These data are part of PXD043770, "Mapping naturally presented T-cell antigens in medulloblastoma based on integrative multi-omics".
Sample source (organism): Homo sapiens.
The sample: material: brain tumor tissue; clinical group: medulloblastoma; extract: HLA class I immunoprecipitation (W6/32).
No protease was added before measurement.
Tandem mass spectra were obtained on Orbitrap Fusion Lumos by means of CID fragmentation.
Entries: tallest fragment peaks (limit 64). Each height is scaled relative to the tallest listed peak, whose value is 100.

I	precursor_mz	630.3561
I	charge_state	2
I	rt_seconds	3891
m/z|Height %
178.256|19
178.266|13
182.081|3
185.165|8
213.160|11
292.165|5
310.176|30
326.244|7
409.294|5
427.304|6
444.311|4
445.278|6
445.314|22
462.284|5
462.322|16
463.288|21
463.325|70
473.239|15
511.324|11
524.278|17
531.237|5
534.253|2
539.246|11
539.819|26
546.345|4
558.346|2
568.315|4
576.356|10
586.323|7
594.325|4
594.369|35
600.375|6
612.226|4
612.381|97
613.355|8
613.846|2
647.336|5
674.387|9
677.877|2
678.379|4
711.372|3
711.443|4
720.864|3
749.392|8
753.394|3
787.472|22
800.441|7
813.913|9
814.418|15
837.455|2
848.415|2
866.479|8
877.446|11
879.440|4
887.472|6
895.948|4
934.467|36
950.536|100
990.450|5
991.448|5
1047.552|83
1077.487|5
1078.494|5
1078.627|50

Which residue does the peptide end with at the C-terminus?
Tyrosine [Y].

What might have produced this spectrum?
VILGGAYLYKY
Reliability: 99%

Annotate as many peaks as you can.
950.54 is b9+; 1047.55 is y9+; 1078.63 is b10+; 934.47 is y8+; 310.18 is y2+; 539.82 is b10++; 787.47 is b8+; 524.28 is y9++; 473.24 is y3+; 877.45 is y7+; 213.16 is b2+; 511.32 is b6+; 674.39 is b7+; 185.17 is a2+; 749.39 is y5+; 586.32 is y4+; 326.24 is b3+; 292.17 is y2-H2O+; 568.32 is y4-H2O+; 182.08 is y1+